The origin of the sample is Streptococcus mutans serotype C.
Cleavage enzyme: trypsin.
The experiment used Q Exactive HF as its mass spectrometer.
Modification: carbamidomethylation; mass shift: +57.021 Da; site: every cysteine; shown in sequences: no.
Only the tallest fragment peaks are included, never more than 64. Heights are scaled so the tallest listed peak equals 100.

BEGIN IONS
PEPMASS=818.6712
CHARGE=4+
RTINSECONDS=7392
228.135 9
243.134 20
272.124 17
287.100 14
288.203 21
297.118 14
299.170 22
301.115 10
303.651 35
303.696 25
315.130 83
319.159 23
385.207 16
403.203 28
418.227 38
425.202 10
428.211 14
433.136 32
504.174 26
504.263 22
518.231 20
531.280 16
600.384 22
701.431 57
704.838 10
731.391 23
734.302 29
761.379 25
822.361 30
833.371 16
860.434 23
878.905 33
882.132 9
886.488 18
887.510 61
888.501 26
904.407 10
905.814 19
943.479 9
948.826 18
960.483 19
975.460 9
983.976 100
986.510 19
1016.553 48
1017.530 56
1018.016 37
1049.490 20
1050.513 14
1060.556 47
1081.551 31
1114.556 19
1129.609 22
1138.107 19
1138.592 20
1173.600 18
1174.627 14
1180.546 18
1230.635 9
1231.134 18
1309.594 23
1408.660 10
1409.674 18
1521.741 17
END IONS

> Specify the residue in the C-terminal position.
Lysine, symbol K.

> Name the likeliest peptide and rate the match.
GEQLEAAINALKNGEVLLVENTRFEDVDGK
Probability: 0.90
Other contenders: none close

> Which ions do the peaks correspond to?
272.124 internal EAA, 297.118 b3-H2O, 299.170 internal AIN, 301.115 internal NGE, 315.130 b3, 319.159 y3, 385.207 internal LEAA, 418.227 y4, 428.211 b4, 704.838 y12 2+, 761.379 y13 2+, 882.132 y24 3+, 905.814 y25 3+, 948.826 y26 3+, 960.483 y17 2+, 986.510 y27 3+, 1049.490 y9-NH3, 1081.551 y19 2+, 1138.107 y20 2+, 1173.600 y21 2+, 1180.546 y10, 1230.635 y22 2+, 1231.134 y22 2+ iso1, 1309.594 y11, 1408.660 y12, 1521.741 y13